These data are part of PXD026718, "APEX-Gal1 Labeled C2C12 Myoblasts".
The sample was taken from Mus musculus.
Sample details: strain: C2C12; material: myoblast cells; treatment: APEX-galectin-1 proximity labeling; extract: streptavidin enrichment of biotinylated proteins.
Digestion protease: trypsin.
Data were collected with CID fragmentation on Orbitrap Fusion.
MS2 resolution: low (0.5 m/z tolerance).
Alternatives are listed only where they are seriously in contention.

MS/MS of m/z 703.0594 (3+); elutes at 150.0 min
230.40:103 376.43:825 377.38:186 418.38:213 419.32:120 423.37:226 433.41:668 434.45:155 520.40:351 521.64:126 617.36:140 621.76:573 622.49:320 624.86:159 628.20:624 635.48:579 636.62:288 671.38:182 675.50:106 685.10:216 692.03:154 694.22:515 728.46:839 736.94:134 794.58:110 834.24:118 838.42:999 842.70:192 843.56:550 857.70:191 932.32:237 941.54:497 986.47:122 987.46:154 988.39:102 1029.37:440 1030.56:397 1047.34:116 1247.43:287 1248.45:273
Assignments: 376.43 y1, 433.41 y2, 635.48 y4, 418.38 y6 2+, 423.37 b4, 736.94 b14 2+, 838.42 b16 2+, 617.36 y4-H2O, 834.24 y14-H2O 2+, 932.32 y16-H2O 2+, 628.20 b12-H2O 2+, 671.38 b13-H2O 2+, 857.70 b17-H2O 2+, 520.40 y3 or b5, 794.58 y13 2+ or b15 2+, 377.38 y1 isotope, 434.45 y2 isotope, 636.62 y4 isotope
Best candidate: LIPVPANSYLGFSIDSGK(tmt)
Probability: 90%
Chemical formula: C95[13C]4H156N21[15N]O28 | Theoretical neutral mass: 2106.1564 Da | Error: -0.0 ppm | Explained intensity: 49% | Backbone bonds with an ion: 5 of 17 | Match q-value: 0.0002 | Protein: Isoform Alpha-7X1A of Integrin alpha-7 (Itga7, Q61738-2) | Location: 258-275 | Taxon: Mus musculus | Order taken from the database: L1-V4, P5-F12, S13-I14, D15-S16